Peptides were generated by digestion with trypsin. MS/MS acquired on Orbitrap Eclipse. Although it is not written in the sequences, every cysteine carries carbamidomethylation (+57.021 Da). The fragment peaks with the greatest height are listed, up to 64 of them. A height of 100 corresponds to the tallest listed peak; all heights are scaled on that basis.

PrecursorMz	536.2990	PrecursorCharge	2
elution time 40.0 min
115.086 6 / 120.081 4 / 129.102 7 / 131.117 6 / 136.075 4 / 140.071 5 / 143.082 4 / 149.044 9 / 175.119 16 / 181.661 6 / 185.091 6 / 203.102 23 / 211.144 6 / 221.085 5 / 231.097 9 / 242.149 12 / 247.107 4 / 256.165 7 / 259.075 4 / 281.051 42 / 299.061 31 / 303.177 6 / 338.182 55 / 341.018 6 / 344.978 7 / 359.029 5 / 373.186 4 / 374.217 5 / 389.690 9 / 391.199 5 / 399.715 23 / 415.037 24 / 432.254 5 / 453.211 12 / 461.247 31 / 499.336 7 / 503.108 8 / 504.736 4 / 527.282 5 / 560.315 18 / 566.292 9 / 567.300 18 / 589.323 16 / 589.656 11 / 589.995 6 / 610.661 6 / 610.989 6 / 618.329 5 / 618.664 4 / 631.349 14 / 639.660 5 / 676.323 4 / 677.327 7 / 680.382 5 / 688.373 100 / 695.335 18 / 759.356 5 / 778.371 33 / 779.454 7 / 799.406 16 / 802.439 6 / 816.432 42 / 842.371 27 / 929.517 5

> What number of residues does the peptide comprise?
It has 12 residues.

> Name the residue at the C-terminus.
R (arginine).

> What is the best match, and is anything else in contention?
AALQGAVSAGAR [0.99]

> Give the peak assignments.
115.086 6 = a_2 / 120.081 4 = ? / 129.102 7 = ? / 131.117 6 = ? / 136.075 4 = ? / 140.071 5 = ? / 143.082 4 = b_2 / 149.044 9 = ? / 175.119 16 = y_1 / 181.661 6 = ? / 185.091 6 = ? / 203.102 23 = ? / 211.144 6 = ? / 221.085 5 = ? / 231.097 9 = ? / 242.149 12 = ? / 247.107 4 = ? / 256.165 7 = b_3 / 259.075 4 = ? / 281.051 42 = ? / 299.061 31 = ? / 303.177 6 = y_3 / 338.182 55 = ? / 341.018 6 = ? / 344.978 7 = ? / 359.029 5 = ? / 373.186 4 = ? / 374.217 5 = y_4 / 389.690 9 = ? / 391.199 5 = ? / 399.715 23 = y_9-H2O²⁺ / 415.037 24 = ? / 432.254 5 = ? / 453.211 12 = ? / 461.247 31 = y_5 / 499.336 7 = ? / 503.108 8 = ? / 504.736 4 = ? / 527.282 5 = ? / 560.315 18 = y_6 / 566.292 9 = ? / 567.300 18 = ? / 589.323 16 = ? / 589.656 11 = ? / 589.995 6 = ? / 610.661 6 = ? / 610.989 6 = ? / 618.329 5 = ? / 618.664 4 = ? / 631.349 14 = y_7 / 639.660 5 = ? / 676.323 4 = ? / 677.327 7 = ? / 680.382 5 = ? / 688.373 100 = y_8 / 695.335 18 = ? / 759.356 5 = ? / 778.371 33 = ? / 779.454 7 = ? / 799.406 16 = y_9-NH3 / 802.439 6 = ? / 816.432 42 = y_9 / 842.371 27 = ? / 929.517 5 = y_10